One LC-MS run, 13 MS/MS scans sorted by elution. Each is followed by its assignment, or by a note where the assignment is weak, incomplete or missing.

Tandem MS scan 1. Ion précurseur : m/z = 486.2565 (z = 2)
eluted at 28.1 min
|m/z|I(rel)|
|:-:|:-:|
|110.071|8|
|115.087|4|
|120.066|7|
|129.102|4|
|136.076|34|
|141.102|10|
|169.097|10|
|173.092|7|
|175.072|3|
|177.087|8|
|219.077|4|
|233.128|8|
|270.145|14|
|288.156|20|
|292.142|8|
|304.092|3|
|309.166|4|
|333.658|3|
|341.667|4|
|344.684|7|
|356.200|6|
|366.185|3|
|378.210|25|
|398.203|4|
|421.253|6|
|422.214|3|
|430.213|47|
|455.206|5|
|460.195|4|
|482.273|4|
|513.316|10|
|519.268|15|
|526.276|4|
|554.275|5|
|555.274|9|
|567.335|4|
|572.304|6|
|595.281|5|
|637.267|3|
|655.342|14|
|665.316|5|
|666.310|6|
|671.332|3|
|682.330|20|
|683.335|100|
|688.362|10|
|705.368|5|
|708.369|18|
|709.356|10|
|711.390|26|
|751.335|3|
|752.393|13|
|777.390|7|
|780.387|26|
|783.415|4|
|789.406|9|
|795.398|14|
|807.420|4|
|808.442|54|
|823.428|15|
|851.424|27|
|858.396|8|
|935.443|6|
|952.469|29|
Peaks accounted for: 567.335: y5, 711.390: y7, 356.200: y7 2+, 808.442: y8, 233.128: a2, 110.071: immonium H, 136.076: immonium Y
Likeliest peptide: YPGSHLARA
Assignment confidence: high, 90%
Other candidates: none found
Mods: none; Chemical formula: C43H66N14O12; Share of listed intensity explained: 18%

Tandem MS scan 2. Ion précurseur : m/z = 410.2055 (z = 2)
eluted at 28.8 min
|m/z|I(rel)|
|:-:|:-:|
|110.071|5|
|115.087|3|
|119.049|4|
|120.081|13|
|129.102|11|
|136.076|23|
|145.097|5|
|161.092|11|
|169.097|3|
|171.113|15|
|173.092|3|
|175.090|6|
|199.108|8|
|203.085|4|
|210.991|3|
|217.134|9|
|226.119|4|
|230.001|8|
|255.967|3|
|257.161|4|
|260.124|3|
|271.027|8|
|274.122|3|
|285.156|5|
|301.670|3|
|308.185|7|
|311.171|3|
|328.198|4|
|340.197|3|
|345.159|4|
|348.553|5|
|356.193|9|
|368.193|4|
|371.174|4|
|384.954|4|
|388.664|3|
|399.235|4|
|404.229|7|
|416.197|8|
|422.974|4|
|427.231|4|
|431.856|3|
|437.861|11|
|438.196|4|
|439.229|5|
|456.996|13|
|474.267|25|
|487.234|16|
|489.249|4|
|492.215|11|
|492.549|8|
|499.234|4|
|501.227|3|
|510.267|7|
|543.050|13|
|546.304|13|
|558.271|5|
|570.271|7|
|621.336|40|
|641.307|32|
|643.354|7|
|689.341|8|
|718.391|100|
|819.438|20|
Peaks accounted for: 161.092: y2, 203.085: b2, 274.122: b3, 345.159: b4, 416.197: b5, 487.234: b6, 558.271: b7, 641.307: b8-H2O, 175.090: a2
Likeliest peptide: MAAAAAATAA
Assignment confidence: high, 90%
Other candidates: none found
Mods: none; Chemical formula: C33H58N10O12S; Share of listed intensity explained: 15%

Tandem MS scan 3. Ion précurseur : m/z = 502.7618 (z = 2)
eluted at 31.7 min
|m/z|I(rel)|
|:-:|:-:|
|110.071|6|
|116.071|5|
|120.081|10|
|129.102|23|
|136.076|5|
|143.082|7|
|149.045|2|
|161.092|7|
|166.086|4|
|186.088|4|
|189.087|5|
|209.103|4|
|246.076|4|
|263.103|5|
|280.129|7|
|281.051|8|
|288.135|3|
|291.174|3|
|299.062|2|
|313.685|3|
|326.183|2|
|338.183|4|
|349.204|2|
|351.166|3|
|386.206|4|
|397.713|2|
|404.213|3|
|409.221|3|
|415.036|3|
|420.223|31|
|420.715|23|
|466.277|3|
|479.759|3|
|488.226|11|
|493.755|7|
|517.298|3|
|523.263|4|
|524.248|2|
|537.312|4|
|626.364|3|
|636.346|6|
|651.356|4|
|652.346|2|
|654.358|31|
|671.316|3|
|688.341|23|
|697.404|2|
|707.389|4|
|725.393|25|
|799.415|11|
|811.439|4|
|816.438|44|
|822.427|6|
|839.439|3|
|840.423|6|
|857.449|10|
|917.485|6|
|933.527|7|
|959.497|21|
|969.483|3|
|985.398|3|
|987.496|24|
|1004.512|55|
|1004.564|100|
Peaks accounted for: 166.086: y1, 280.129: y2, 351.166: y3, 488.226: y4, 688.341: y6, 816.438: y7, 917.485: y8, 189.087: b2, 404.213: b4, 517.298: b5, 654.358: b6, 725.393: b7, 839.439: b8, 420.223: b8 2+, 263.103: y2-NH3, 671.316: y6-NH3, 799.415: y7-NH3, 386.206: b4-H2O, 636.346: b6-H2O, 707.389: b7-H2O, 161.092: a2, 626.364: a6, 697.404: a7, 811.439: a8, 493.755: precursor-H2O 2+, 1004.512: precursor, 186.088: AN internal, 209.103: HA internal, 338.183: SIH internal, 409.221: SIHA internal, 466.277: KSIH internal, 110.071: immonium H, 120.081: immonium F
Likeliest peptide: STKSIHANF
Assignment confidence: very high, 99%
Other candidates: none found
Mods: none; Chemical formula: C44H69N13O14; Share of listed intensity explained: 54%

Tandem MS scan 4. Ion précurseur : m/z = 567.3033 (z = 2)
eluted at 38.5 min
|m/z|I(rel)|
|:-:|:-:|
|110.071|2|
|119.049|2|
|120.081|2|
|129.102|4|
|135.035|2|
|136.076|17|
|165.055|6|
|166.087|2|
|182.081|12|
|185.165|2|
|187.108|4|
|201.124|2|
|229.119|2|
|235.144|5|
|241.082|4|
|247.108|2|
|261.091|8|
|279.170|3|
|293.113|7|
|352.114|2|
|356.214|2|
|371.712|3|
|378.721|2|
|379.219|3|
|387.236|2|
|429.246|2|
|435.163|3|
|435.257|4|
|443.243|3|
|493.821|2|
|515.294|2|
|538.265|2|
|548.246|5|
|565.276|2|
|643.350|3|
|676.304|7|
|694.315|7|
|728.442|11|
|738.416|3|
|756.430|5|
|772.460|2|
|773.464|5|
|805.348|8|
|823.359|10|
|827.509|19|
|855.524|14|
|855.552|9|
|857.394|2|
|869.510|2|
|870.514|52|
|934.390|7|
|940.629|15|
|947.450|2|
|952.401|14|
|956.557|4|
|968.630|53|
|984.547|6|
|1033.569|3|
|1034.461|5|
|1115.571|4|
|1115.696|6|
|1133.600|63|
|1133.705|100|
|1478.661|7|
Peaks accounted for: 515.294: b4, 643.350: b5, 756.430: b6, 378.721: b6 2+, 984.547: b8, 261.091: y2-H2O, 738.416: b6-H2O, 728.442: a6, 956.557: a8, 1133.600: precursor
Likeliest peptide: RTKEQIVEM
Assignment confidence: high, 85%
Other candidates: none found
Mods: none; Chemical formula: C47H84N14O16S; Share of listed intensity explained: 19%

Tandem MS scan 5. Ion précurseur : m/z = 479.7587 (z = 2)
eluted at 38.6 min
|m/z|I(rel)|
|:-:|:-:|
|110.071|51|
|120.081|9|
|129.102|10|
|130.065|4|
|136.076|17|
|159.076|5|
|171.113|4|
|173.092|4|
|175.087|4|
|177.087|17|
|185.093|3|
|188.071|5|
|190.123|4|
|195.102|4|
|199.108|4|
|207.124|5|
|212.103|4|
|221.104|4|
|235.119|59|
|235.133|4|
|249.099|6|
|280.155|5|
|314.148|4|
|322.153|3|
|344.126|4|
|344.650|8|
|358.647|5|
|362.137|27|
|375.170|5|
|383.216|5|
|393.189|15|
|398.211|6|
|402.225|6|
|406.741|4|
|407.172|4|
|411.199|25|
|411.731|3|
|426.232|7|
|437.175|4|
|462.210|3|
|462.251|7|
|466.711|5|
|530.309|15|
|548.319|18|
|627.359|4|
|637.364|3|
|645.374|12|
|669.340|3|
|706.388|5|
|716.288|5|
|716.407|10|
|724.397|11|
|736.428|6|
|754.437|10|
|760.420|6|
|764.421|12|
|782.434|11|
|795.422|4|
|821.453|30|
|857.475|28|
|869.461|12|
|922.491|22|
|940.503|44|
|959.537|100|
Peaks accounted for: 177.087: y2, 314.148: y3, 411.199: y4, 637.364: y6, 724.397: y7, 821.453: y8, 235.119: b2, 322.153: b3, 548.319: b5, 645.374: b6, 782.434: b7, 869.461: b8, 159.076: y2-H2O, 393.189: y4-H2O, 706.388: y7-H2O, 402.225: y8-H2O 2+, 530.309: b5-H2O, 627.359: b6-H2O, 764.421: b7-H2O, 426.232: b8-H2O 2+, 207.124: a2, 754.437: a7, 185.093: PS internal, 110.071: immonium H
Likeliest peptide: HPSLLPHSA
Assignment confidence: very high, 99%
Other candidates: none found
Mods: none; Chemical formula: C43H67N13O12; Share of listed intensity explained: 46%

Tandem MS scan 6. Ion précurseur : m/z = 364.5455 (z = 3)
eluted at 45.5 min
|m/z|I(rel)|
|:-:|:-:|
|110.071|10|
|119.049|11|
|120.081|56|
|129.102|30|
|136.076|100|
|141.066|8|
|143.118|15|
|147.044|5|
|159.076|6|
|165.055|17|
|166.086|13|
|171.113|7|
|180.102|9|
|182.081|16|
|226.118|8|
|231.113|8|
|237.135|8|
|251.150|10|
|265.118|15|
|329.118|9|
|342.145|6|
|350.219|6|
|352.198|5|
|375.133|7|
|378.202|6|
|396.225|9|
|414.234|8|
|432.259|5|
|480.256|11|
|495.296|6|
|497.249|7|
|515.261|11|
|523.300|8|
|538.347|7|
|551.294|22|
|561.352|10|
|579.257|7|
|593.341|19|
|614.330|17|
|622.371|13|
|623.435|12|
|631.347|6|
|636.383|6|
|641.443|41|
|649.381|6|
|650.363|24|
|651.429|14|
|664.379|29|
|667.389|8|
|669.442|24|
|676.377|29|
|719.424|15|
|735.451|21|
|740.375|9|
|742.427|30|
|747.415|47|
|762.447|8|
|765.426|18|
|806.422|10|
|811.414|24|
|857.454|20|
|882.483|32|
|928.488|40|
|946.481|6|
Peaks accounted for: 166.086: y1, 669.442: b6, 120.081: b2-NH3 2+, 538.347: b5-H2O, 651.429: b6-H2O, 641.443: a6
Likeliest peptide: RVKATIEQF
Assignment confidence: moderate, 70%
Other candidates: AGPAKPAGPAALA, very low, 15%
More than one sequence is compatible with the scan.

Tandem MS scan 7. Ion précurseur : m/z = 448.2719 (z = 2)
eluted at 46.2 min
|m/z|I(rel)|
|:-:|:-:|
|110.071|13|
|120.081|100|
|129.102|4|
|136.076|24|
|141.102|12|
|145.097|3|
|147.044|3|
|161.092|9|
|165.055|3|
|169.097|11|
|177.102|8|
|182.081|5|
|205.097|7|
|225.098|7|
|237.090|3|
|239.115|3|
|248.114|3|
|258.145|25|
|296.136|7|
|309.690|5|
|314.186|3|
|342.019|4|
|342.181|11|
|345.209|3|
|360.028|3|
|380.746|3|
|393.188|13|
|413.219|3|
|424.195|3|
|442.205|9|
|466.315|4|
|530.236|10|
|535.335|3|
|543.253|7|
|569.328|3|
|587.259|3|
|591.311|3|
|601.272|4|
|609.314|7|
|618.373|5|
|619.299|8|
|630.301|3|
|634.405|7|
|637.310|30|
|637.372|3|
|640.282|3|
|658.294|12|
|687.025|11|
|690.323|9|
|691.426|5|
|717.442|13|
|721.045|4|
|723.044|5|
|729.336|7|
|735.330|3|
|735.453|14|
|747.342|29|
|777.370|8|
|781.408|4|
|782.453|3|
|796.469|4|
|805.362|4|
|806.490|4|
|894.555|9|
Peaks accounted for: 161.092: y2, 796.469: y8, 466.315: b4, 634.405: b6, 735.453: b7, 806.490: b8, 717.442: b7-H2O
Likeliest peptide: VPRLPATAA
Assignment confidence: high, 85%
Other candidates: none found
Mods: none; Chemical formula: C40H70N12O11; Share of listed intensity explained: 10%

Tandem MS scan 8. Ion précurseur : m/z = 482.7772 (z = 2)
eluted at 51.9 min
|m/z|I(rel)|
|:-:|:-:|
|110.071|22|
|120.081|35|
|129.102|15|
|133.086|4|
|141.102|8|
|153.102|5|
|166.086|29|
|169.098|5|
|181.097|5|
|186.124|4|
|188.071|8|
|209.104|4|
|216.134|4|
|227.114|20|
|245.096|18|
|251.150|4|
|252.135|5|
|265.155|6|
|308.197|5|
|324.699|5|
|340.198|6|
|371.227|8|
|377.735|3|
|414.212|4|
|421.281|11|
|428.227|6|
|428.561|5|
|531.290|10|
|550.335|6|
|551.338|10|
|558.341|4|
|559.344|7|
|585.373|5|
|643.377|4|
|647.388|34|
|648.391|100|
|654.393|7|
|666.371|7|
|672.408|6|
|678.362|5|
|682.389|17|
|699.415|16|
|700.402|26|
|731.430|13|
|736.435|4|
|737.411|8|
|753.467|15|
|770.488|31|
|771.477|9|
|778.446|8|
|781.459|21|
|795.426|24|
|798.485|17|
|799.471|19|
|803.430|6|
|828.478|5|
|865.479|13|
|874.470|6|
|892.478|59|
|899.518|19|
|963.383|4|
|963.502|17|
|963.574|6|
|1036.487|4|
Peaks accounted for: 166.086: y1, 265.155: y2, 778.446: y7, 865.479: y8, 643.377: b6, 700.402: b7, 799.471: b8, 169.098: b2-H2O, 682.389: b7-H2O, 781.459: b8-H2O, 672.408: a7, 771.477: a8, 120.081: immonium F
Likeliest peptide: VSKTQVGVF
Assignment confidence: very high, 99%
Other candidates: none found
Mods: none; Chemical formula: C44H73N11O13; Share of listed intensity explained: 24%

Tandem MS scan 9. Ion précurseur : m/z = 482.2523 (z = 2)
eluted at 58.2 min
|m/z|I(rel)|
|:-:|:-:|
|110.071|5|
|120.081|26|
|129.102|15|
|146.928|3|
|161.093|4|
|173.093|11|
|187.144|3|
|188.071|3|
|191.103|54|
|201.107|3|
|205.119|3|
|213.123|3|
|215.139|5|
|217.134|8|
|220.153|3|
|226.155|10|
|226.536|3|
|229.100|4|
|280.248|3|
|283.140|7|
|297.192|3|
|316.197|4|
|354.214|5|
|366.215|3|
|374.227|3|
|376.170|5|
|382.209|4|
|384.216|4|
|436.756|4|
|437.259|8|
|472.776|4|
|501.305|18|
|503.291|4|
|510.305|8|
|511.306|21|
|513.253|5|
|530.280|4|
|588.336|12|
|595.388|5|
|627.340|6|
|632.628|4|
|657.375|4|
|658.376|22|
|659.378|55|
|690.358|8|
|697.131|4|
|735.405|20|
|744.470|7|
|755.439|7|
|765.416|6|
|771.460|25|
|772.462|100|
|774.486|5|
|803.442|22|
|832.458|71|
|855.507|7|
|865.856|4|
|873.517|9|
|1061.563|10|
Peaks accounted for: 205.119: y2, 501.305: y5, 588.336: y6, 735.405: y7, 832.458: y8, 229.100: b2, 376.170: b3, 201.107: a2, 297.192: PKA internal, 120.081: immonium F
Likeliest peptide: MPFSPKASV
Assignment confidence: very high, 99%
Other candidates: none found
Mods: none; Chemical formula: C44H70N10O12S; Share of listed intensity explained: 24%

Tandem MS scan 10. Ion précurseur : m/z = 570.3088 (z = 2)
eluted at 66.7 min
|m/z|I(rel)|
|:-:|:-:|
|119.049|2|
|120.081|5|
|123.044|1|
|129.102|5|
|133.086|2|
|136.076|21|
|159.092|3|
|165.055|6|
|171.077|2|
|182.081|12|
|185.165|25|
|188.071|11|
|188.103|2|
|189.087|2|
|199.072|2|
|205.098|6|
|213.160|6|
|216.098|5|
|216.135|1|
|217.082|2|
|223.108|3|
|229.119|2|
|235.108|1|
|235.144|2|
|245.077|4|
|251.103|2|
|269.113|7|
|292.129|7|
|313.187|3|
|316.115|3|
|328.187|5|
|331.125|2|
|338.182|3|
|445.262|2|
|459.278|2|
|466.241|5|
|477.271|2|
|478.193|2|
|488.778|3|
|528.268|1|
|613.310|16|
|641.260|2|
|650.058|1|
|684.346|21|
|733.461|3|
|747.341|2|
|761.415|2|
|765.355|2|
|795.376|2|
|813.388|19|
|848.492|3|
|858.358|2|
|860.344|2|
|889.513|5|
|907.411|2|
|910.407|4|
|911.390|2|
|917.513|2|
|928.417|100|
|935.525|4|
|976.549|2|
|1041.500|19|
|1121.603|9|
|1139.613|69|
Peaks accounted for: 205.098: y1, 292.129: y2, 761.415: y6, 889.513: y7, 445.262: y7 2+, 976.549: y8, 488.778: y8 2+, 251.103: b2, 733.461: b6, 848.492: b7, 935.525: b8, 917.513: b8-H2O, 223.108: a2, 1139.613: precursor, 136.076: immonium Y, 159.092: immonium W
Likeliest peptide: YSKKLLDSW
Assignment confidence: high, 90%
Other candidates: none found
Mods: none; Chemical formula: C54H82N12O15; Share of listed intensity explained: 29%
Likely co-fragmented peptide: VLDEAFQRY (2+, m/z 570.79): 182.081: y1, 213.160: b2, 328.187: b3, 338.182: y2, 466.241: y3, 528.268: b5, 613.310: y4, 684.346: y5, 813.388: y6, 928.417: y7, 1041.500: y8

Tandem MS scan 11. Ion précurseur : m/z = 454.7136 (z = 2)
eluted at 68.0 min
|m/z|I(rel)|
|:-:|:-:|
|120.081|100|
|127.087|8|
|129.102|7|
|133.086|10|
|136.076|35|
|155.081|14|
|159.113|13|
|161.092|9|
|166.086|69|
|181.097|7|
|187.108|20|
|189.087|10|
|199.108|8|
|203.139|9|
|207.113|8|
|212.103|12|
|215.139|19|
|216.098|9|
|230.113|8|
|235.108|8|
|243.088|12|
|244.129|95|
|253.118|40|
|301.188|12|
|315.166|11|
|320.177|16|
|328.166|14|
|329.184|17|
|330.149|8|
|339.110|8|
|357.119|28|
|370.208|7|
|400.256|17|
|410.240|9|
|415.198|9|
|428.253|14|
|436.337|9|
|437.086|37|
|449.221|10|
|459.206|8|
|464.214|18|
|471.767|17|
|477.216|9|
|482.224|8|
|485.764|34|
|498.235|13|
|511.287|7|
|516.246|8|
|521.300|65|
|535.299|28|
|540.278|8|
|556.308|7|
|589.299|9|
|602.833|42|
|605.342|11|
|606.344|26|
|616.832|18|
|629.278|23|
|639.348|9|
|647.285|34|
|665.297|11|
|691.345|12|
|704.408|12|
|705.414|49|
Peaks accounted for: 244.129: y3, 330.149: b3, 477.216: b4, 665.297: b6, 459.206: b4-H2O, 647.285: b6-H2O, 449.221: a4, 120.081: immonium F
Likeliest peptide: MPTFSTPGA
Assignment confidence: high, 90%
Other candidates: none found
Mods: none; Chemical formula: C40H61N9O13S; Share of listed intensity explained: 22%

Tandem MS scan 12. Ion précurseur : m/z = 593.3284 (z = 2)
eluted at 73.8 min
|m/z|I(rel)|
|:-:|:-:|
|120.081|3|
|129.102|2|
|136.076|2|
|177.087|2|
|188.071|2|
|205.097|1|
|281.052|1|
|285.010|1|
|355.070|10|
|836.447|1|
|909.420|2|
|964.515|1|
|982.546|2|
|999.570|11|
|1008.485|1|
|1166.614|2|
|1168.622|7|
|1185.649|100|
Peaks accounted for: 205.097: y1, 964.515: b8-NH3, 1185.649: precursor
Likeliest peptide: RANELQLRW
Assignment confidence: low, 60%
Other candidates: none found

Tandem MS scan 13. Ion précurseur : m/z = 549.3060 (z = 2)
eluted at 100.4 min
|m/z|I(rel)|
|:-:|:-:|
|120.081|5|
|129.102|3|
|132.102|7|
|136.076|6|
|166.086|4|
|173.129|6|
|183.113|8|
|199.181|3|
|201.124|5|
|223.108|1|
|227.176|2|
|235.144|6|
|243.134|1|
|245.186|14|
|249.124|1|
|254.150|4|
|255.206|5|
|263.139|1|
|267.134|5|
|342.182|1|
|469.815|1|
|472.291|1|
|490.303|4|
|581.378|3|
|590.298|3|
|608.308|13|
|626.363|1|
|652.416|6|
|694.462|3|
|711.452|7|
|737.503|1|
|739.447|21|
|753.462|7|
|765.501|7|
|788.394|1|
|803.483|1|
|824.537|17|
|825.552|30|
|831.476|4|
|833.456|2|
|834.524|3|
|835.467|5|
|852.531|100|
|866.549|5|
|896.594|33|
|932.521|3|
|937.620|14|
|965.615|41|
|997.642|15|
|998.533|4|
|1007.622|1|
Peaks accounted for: 166.086: y1, 267.134: y2, 608.308: y5, 835.467: y7, 998.533: y8, 263.139: b2, 490.303: b4, 831.476: b7, 932.521: b8, 249.124: y2-H2O, 590.298: y5-H2O, 472.291: b4-H2O, 235.144: a2, 803.483: a7, 120.081: immonium F, 136.076: immonium Y
Likeliest peptide: VYKVPPFTF
Assignment confidence: high, 90%
Other candidates: none found
Mods: none; Chemical formula: C57H80N10O12; Share of listed intensity explained: 15%

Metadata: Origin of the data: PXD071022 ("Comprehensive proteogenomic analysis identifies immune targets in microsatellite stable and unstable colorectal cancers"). The sample was prepared from Homo sapiens. Recorded for this sample: material: primary tumor tissue (colon); clinical group: colorectal adenocarcinoma; extract: HLA class I peptides (W6/32 immunoprecipitation). The peptides under study were measured in the absence of a protease digestion step. Instrument for these spectra: Orbitrap Ascend.